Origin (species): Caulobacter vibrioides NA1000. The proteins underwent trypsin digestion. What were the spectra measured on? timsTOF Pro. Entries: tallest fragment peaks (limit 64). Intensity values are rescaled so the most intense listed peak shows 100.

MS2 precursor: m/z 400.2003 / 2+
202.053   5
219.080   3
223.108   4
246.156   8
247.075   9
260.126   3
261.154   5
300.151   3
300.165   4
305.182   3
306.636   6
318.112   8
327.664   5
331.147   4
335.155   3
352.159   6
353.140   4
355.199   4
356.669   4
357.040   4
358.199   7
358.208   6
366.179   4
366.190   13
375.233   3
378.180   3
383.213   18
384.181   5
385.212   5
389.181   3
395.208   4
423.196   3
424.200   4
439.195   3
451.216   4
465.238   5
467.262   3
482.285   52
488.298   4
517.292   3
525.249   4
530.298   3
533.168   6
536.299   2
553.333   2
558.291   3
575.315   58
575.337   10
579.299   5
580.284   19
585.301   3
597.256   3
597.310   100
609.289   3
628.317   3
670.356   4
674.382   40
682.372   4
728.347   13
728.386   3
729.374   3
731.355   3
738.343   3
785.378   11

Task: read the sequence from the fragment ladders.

The neutral mass is 798.386 Da for the 2+ precursor at m/z 400.2003.

y series, read from the C-terminus, starting from water plus a proton (19.018):
y2 246.156: +227.138 = a gap that may be A + R, or L/I + N, or Q + V (this step gives no order)
y3 383.213: +137.057 = H
y4 482.285: +99.072 = V
y5 597.310: +115.025 = D
y6 728.347: +131.037 = M
Subtracting the last y ion from MH+: 71.05 = A

That gives AMDVH{227.138}; these steps do not settle the rest.

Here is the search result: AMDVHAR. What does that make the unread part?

227.138 Da is AR, whose residues add up to 227.138.
The whole peptide comes to 798.381 Da, against 798.386 measured.

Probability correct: 90%
Peak annotations: 597.310 [y5], 482.285 [y4], 580.284 [y5-NH3], 383.213 [y3], 728.347 [y6], 366.190 [y3-NH3], 247.075 [int. MD], 246.156 [y2], 318.112 [b3], 352.159 [int. DVH], 579.299 [y5-H2O], 423.196 [int. DVHA], 219.080 [int. MD-CO]